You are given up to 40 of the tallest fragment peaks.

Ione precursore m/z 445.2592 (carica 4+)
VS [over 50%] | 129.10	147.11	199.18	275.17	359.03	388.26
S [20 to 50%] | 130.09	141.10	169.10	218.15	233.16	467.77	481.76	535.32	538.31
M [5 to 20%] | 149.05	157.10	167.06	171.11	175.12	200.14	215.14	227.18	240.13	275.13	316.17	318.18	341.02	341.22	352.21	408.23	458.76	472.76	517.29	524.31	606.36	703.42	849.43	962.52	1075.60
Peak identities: 129.10 is y1-H2O, 130.09 is y1-NH3, 141.10 is internal-PA-CO, 147.11 is y1, 169.10 is internal-PA, 171.11 is internal-IG, 199.18 is a2, 200.14 is y2-H2O, 218.15 is y2, 227.18 is b2, 275.13 is internal-HH, 275.17 is y3, 316.17 is internal-PAF, 318.18 is internal-FIG, 341.22 is b3, 352.21 is y7 2+, 388.26 is y4, 408.23 is b7 2+, 472.76 is b8-H2O 2+, 481.76 is b8 2+, 517.29 is y10-NH3 2+, 535.32 is y5, 538.31 is b9 2+, 606.36 is y6, 703.42 is y7, 962.52 is b8, 1075.60 is b9
Top hit: IINIHHSFLPAFIGAK
Chance of being right: 0.99
Chemical formula: C86H132N22O19 | Calculated monoisotopic mass: 1777.0039 Da | Explained intensity: 74% | Bond coverage: 11 of 15 | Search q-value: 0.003 | Protein match: Formyltetrahydrofolate deformylase (purU, A0ABD4QR75)

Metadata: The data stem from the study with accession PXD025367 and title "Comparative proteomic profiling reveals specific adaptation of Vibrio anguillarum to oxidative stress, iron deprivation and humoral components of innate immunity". The sample was sourced from Vibrio anguillarum. Cultures in LB with 2% salt (LBs20) at 25°C harvested at several OD600 values or grown in M9va with salmon serum; pellet and secretome separated, bead homogenization, TCA precipitation, trypsin digestion, nanoLC-MS/MS on Ultimate 3000 with Q Exactive. Digestion enzyme: trypsin. Acquisition: HCD on Q Exactive.